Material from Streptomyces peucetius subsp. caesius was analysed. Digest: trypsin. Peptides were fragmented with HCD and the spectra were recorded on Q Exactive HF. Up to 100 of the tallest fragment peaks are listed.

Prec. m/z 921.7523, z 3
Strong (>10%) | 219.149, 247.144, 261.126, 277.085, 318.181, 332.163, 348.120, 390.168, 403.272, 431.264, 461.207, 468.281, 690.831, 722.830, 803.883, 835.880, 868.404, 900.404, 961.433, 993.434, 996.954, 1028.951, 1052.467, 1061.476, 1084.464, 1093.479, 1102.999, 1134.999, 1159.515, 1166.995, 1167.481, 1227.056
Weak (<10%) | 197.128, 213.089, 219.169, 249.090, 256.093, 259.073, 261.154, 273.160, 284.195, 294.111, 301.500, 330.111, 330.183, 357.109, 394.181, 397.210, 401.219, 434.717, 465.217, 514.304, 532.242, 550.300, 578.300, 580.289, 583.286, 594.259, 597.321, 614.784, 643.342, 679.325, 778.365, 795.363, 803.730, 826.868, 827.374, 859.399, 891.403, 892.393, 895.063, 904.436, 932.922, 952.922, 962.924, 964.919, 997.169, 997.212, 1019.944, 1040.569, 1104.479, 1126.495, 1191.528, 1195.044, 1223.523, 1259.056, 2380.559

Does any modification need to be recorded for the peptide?
Yep: oxidation on M5 and oxidation on M17.

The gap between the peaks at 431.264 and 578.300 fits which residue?
Subtraction gives 147.036, which matches the residue mass of methionine (M) with oxidation (147.035).

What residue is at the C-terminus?
Residue: arginine (R).

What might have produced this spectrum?
FVALM[Oxidation]EAGEEPESEAAM[Oxidation]AAAEEHRR (confidence 99%)

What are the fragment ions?
219.149 → a2
247.144 → b2
249.090 → internal M[Oxidation]E-CO
259.073 → internal M[Oxidation]E-H2O
261.126 → internal LM[Oxidation]
277.085 → internal M[Oxidation]E
284.195 → internal VAL
318.181 → b3
330.111 → internal M[Oxidation]EA-H2O
332.163 → internal ALM[Oxidation]
348.120 → internal M[Oxidation]EA
390.168 → internal LM[Oxidation]E
403.272 → a4
431.264 → b4
434.717 → y7++
461.207 → internal ALM[Oxidation]E
468.281 → y3
514.304 → b5-CH4SO
578.300 → b5
580.289 → y4-NH3
597.321 → y4
614.784 → y11++
643.342 → b6-CH4SO
679.325 → y12++
690.831 → y13-CH4SO++
722.830 → y13++
778.365 → b7
803.883 → y15-CH4SO++
826.868 → y15-H2O++
827.374 → y15-NH3++
835.880 → y15++
868.404 → y16-CH4SO++
891.403 → y16-H2O++
900.404 → y16++
932.922 → y17-CH4SO++
961.433 → y18-CH4SO++
964.919 → y17++
993.434 → y18++
996.954 → y19-CH4SO++
1019.944 → y19-H2O++
1028.951 → y19++
1084.464 → y20-H2O++
1093.479 → b10
1134.999 → y21-CH4SO++
1166.995 → y21++
1191.528 → y22-CH4SO++
1223.523 → y22++
1227.056 → y23-CH4SO++
1259.056 → y23++